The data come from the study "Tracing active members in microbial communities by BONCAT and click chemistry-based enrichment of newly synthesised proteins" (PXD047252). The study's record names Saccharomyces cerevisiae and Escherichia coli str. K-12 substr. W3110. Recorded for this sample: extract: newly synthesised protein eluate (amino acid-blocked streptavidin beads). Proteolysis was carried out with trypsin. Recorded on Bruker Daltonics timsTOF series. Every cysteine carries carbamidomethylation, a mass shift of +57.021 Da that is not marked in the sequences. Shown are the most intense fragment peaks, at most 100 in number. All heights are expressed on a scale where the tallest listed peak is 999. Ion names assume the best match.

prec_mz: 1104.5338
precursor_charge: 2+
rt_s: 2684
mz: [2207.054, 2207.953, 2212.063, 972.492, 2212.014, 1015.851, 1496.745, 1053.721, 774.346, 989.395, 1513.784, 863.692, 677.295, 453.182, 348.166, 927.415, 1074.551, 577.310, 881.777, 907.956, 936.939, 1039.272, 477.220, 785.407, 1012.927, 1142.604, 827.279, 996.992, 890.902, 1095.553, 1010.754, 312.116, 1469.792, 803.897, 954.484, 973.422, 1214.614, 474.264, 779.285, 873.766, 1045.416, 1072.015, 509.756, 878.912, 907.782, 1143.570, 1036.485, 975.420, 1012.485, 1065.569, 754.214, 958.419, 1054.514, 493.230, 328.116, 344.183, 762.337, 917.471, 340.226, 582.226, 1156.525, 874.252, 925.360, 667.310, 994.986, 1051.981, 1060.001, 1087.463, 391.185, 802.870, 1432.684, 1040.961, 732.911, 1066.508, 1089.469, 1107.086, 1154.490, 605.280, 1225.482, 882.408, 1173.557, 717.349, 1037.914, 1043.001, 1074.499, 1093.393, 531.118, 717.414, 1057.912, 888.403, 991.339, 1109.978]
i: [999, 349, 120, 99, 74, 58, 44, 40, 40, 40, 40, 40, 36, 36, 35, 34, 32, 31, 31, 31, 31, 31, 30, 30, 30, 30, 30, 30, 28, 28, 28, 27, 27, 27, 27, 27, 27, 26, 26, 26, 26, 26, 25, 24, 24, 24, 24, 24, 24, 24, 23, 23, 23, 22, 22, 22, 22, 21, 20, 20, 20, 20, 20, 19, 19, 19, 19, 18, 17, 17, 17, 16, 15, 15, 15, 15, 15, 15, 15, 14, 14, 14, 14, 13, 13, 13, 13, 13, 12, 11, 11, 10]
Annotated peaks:
972.492: y9
1142.604: y11 +GL
996.992: y18^2
344.183: b3 +LTE
954.484: y9-H2O
677.295: b6-H2O
774.346: b7-H2O
Proposed sequence: LTEM[+15.9949]GFPCIGLPGTIDNDIK isolated at M+1 (prob. 0.25)
Observed mass: 2207.053 Da (M+1 peak)